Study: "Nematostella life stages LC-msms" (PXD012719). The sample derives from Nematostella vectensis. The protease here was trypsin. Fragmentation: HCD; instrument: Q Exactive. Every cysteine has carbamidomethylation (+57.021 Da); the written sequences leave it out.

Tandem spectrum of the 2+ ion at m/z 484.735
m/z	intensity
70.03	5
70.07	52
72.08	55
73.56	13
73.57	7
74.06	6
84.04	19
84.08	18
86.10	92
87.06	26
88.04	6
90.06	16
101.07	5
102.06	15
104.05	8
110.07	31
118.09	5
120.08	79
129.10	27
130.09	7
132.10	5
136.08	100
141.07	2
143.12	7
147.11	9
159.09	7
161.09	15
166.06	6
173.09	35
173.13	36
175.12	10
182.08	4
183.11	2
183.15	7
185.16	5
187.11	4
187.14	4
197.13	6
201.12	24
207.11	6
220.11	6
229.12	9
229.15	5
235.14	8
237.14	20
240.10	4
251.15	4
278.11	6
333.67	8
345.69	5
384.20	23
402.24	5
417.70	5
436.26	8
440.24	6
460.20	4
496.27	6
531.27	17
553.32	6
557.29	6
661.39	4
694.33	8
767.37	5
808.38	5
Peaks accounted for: 90.06 is y1 +A; 161.09 is y2 +A; 237.14 is b2 +VH; 384.20 is b3 +F; 531.27 is b4 +F; 694.33 is b5 +Y; 808.38 is b6 +N; 72.08 is Imm-V; 87.06 is Imm-N; 110.07 is Imm-H; 120.08 is Imm-F; 136.08 is Imm-Y
Call: VHFFYNAA (confidence 0.80) / something unlisted (confidence 0.20)
Neutral mass: 967.455 Da